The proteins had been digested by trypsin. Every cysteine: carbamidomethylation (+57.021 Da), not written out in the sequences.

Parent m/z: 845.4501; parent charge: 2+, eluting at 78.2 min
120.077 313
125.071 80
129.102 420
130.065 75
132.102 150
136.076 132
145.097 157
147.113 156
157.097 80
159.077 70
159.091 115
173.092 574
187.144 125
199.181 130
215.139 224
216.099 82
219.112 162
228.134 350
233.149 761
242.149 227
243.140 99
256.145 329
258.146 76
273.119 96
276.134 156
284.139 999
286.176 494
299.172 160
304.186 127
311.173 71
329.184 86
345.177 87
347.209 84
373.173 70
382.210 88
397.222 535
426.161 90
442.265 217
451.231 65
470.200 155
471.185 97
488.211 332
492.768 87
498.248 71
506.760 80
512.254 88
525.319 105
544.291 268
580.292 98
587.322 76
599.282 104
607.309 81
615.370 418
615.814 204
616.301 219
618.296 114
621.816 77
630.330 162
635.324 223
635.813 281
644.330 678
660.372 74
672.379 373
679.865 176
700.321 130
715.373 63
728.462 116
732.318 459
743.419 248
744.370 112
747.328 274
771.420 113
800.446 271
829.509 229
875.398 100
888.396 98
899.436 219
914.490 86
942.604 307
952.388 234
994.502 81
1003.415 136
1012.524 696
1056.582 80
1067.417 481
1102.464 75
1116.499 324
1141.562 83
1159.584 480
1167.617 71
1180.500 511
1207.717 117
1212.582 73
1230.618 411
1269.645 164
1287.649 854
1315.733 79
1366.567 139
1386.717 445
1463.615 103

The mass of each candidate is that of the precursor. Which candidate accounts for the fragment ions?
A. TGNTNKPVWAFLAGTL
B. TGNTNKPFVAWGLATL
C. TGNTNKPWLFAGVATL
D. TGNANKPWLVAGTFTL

C, sequence TGNTNKPWLFAGVATL. b and y ions matched in the spectrum: 6 for A, 9 for B, 17 for C and 4 for D.

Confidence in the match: 99%
Ions assigned: y1 (132.102), b2 (159.077), imm(W) (159.091), y2-H2O (215.139), int AGV (228.134), y2 (233.149), b3 (273.119), int FAG (276.134), y3-H2O (286.176), int AGVA (299.172), y3 (304.186), int GVAT (329.184), int PWL (397.222), y5-H2O (442.265), b5-H2O (470.200), b5-NH3 (471.185), b5 (488.211), b9-NH3++ (498.248), b9++ (506.760), int KPWL (525.319), int PWLF (544.291), b10++ (580.292), b6-NH3 (599.282), b11-NH3++ (607.309), b11++ (615.814), b6 (616.301), b12-H2O++ (635.324), b12-NH3++ (635.813), b12++ (644.330), y7-H2O (660.372), b8 (899.436), b9-H2O (994.502), b9 (1012.524), y10-H2O (1056.582), b10-H2O (1141.562), b10 (1159.584), b11 (1230.618), b12-H2O (1269.645), b12 (1287.649), b13 (1386.717)